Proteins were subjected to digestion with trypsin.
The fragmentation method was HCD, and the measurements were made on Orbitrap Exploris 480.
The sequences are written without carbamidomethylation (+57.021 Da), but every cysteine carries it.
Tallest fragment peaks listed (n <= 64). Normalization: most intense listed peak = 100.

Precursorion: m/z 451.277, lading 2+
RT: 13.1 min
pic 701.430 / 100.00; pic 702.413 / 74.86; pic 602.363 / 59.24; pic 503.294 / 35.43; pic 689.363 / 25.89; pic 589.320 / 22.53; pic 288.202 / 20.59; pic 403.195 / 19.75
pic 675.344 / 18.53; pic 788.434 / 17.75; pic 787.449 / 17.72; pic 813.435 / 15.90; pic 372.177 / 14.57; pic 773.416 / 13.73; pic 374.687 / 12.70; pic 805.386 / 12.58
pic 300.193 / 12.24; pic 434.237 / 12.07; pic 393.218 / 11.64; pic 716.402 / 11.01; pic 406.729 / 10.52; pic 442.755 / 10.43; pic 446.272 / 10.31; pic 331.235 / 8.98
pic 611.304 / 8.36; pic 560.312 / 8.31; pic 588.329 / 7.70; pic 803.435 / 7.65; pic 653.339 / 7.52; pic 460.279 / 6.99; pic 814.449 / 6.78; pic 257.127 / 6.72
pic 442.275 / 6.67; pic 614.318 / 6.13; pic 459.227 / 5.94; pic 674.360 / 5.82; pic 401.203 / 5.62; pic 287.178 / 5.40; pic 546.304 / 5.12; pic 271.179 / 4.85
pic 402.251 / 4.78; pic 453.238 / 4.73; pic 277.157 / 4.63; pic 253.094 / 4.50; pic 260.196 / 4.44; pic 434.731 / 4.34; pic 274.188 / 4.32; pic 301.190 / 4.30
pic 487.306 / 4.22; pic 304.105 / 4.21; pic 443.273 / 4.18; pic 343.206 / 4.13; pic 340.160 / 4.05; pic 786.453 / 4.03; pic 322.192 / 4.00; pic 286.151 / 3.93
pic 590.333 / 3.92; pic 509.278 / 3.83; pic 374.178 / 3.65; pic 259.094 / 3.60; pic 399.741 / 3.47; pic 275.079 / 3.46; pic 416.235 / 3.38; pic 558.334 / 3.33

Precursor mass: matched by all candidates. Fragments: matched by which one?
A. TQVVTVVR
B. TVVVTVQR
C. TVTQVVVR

Answer: B
b and y ions that find a matching peak: 1 for A, 5 for B and 2 for C.

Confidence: secure, 98%
Interpreted peaks: 402.25 y3 | 503.29 y4 | 602.36 y5 | 701.43 y6 | 300.19 b3 | 286.15 y2-NH3 | 442.28 precursor-H2O^2